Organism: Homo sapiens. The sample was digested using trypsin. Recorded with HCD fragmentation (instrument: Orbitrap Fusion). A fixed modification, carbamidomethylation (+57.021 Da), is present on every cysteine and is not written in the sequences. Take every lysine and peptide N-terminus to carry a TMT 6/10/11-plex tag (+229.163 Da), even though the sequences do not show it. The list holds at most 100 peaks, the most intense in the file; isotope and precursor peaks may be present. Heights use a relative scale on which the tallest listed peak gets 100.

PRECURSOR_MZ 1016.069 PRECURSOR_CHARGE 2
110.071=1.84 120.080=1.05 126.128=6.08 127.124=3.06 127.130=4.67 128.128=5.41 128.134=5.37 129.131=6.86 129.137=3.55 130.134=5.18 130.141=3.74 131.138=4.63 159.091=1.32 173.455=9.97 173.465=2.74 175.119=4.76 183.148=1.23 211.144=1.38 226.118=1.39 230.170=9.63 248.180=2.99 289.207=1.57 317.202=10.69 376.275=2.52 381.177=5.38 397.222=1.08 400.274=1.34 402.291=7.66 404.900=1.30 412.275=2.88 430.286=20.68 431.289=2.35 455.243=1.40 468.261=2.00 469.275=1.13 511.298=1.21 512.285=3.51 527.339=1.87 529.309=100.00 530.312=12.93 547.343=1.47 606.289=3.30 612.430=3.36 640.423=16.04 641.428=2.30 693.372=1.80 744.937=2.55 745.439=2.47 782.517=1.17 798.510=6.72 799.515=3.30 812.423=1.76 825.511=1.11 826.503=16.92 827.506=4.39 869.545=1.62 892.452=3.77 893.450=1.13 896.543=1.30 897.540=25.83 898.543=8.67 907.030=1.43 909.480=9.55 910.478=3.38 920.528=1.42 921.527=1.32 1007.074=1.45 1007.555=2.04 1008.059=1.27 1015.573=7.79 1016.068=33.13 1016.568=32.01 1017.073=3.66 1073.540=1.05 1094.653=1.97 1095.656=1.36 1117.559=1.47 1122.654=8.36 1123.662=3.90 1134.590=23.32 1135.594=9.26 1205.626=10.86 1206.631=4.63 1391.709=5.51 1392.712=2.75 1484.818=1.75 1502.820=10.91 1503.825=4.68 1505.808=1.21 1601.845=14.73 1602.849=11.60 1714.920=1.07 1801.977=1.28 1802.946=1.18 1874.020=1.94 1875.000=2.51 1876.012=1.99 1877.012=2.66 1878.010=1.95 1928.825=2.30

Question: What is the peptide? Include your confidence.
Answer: SLPLWAPQPPADPGSLR
Probability: 99%

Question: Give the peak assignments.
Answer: 126.128: reporter, 127.124: reporter, 127.130: reporter, 128.128: reporter, 128.134: reporter, 129.131: reporter, 129.137: reporter, 130.134: reporter, 130.141: reporter, 131.138: reporter, 159.091: imm. W, 175.119: y1, 183.148: int. LP-CO, 211.144: int. LP, 226.118: int. PQ, 230.170: tag ion, 289.207: a1, 317.202: b1, 381.177: int. PPAD, 397.222: int. PLW, 402.291: a2, 412.275: b2-H2O, 430.286: b2, 431.289: b2 isotope, 455.243: y9++, 468.261: int. PLWA, 511.298: y5-H2O, 512.285: y5-NH3, 527.339: b3, 529.309: y5, 530.312: y5 isotope, 606.289: int. PQPPAD, 612.430: a4, 640.423: b4, 641.428: b4 isotope, 693.372: int. PLWAPQ, 798.510: a5, 799.515: a5 isotope, 812.423: y8, 826.503: b5, 827.506: b5 isotope, 869.545: a6, 892.452: y9-NH3, 893.450: y9-NH3 isotope, 897.540: b6, 898.543: b6 isotope, 909.480: y9, 910.478: y9 isotope, 1007.555: parent-NH3++, 1008.059: parent-NH3++ isotope, 1016.068: parent++, 1016.568: parent++ isotope, 1017.073: parent++ 2nd isotope, 1094.653: a8, 1095.656: a8 isotope, 1117.559: y11-NH3, 1122.654: b8, 1123.662: b8 isotope, 1134.590: y11, 1135.594: y11 isotope, 1205.626: y12, 1206.631: y12 isotope, 1391.709: y13, 1392.712: y13 isotope, 1484.818: b12-H2O, 1502.820: b12, 1503.825: b12 isotope, 1601.845: y15, 1602.849: y15 isotope, 1714.920: y16

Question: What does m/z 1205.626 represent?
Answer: It is y12 at m/z 1205.626: the last 12 residues (APQPPADPGSLR), charge 1+.